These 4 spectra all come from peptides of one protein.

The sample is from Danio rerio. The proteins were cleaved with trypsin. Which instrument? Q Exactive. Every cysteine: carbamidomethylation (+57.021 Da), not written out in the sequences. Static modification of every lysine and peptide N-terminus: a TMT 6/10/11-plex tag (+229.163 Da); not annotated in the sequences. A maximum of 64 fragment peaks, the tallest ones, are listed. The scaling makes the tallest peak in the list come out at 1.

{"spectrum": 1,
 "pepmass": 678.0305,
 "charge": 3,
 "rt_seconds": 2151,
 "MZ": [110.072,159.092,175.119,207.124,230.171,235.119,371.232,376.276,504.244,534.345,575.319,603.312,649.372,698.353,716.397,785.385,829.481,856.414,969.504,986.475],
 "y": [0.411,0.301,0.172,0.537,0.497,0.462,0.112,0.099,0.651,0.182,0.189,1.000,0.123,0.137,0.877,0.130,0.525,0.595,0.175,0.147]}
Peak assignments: y1 +R 175.119 | y6 698.353 | y7 +S 785.385 | y8 +A 856.414 | y9 +I 969.504 | b2 +NC 504.244 | b3 +V 603.312 | b4 +I 716.397 | b5 +L 829.481 | a3 575.319 | int(PH-28) 207.124 | int(PH) 235.119 | imm(H) 110.072 | intact tag 230.171
Best match: NCVILPHIASASYTTR - 0.99

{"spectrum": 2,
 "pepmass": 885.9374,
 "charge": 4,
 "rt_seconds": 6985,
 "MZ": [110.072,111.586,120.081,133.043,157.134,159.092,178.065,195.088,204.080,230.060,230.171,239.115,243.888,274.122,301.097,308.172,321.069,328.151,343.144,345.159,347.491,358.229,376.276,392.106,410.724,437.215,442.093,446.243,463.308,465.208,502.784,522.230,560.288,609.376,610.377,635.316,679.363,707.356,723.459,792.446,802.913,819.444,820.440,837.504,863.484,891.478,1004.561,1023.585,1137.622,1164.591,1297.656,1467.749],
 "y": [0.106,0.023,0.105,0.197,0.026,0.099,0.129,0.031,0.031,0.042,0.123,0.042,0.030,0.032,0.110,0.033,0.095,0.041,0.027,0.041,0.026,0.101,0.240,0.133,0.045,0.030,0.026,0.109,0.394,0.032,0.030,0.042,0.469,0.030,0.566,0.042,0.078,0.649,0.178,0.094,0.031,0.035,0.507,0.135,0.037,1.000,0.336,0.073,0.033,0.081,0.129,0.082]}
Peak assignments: y1 +K 376.276 | y2 +S 463.308 | y3 +F 610.377 | y4 +L 723.459 | y5 +N 837.504 | y6 +W 1023.585 | y7 +N 1137.622 | y8 +C 1297.656 | y10 +GI 1467.749 | y11^2 +H 802.913 | b1 +Q 358.229 | b3 +SD 560.288 | b4 +F 707.356 | b5 +L 820.440 | b6 +A 891.478 | b7 +I 1004.561 | b8 +C 1164.591 | a4 679.363 | a5 792.446 | a6 863.484 | int(HG) 195.088 | int(TH) 239.115 | int(IC) 274.122 | int(HGI) 308.172 | int(CC) 321.069 | int(TPE) 328.151 | int(AIC) 345.159 | int(CCA) 392.106 | int(PETH) 465.208 | int(PETHG) 522.230 | int(PETHGI) 635.316 | imm(H) 110.072 | imm(F) 120.081 | imm(C(cam)) 133.043 | imm(W) 159.092 | intact tag 230.171
Best match: QSDFLAICCALTPETHGICNWNLFSK - 0.99

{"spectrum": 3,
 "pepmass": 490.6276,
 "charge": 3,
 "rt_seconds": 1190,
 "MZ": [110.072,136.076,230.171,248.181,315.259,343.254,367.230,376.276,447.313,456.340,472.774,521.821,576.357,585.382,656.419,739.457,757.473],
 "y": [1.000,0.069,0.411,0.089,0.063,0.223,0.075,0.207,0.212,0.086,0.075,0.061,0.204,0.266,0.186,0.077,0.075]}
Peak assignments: y1 +K 376.276 | y2 +A 447.313 | y3 +E 576.357 | b1 +L 343.254 | b2 +I 456.340 | b3 +E 585.382 | b4 +A 656.419 | b5 +T 757.473 | b5-18 739.457 | a1 315.259 | imm(H) 110.072 | intact tag 230.171
Best match: LIEATHEAK - 0.99

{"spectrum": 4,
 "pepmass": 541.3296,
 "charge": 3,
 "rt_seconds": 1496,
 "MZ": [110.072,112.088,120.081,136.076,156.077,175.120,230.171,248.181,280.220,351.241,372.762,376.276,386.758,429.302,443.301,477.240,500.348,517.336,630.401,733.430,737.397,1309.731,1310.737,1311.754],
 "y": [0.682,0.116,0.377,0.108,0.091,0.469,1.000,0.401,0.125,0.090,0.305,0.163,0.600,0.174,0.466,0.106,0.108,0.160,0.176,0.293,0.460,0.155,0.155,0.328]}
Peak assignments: y1 +R 175.120 | y4 +NTS 477.240 | y6 +FI 737.397 | b2^2 +KN 351.241 | b3^2 +A 386.758 | b4^2 +I 443.301 | b7^2 +FIN 630.401 | imm(R-17) 112.088 | imm(F) 120.081 | intact tag 230.171
Best match: KNAIFINTSR - 0.99

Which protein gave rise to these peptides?
Glyoxylate reductase/hydroxypyruvate reductase (grhprb, F1QYH7).

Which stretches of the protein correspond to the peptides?
LIEATHEAK (159-167), QSDFLAICCALTPETHGICNWNLFSK (241-266), KNAIFINTSR (269-278), NCVILPHIASASYTTR (320-335).

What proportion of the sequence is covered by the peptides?
The peptides cover 61 of the 361 residues, i.e. 17%.